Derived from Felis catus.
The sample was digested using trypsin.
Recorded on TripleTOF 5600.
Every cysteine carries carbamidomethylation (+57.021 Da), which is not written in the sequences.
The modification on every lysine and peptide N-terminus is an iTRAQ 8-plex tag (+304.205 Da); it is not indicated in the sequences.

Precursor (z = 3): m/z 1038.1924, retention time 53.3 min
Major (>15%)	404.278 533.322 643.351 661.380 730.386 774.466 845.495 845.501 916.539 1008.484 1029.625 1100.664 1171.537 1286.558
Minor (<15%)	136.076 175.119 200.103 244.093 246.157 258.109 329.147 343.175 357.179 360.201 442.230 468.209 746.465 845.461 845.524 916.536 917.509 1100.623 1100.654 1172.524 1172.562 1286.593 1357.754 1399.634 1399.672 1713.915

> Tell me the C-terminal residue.
R (arginine).

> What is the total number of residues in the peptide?
Residues: 25.

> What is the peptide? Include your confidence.
VEQIAAIAQELNELDYYDSPSVNAR
Reliability: confident, 99%

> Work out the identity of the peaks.
136.076 [Y immonium], 175.119 [y1], 200.103 [int AQ], 244.093 [int NE], 246.157 [y2], 258.109 [int EQ], 329.147 [int AQE], 343.175 [y3-NH3], 357.179 [y7-NH3 2+], 360.201 [y3], 404.278 [b1], 442.230 [int EQIA], 533.322 [b2], 643.351 [y6], 661.380 [b3], 730.386 [y7], 746.465 [a4], 774.466 [b4], 845.501 [b5], 916.539 [b6], 1008.484 [y9], 1029.625 [b7], 1100.664 [b8], 1171.537 [y10], 1286.558 [y11], 1357.754 [b10], 1399.634 [y12], 1713.915 [b13]

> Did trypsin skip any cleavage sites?
Missed sites: 0.

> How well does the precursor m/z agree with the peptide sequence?
theoretical_mz=1038.1962; error=-3.6 ppm.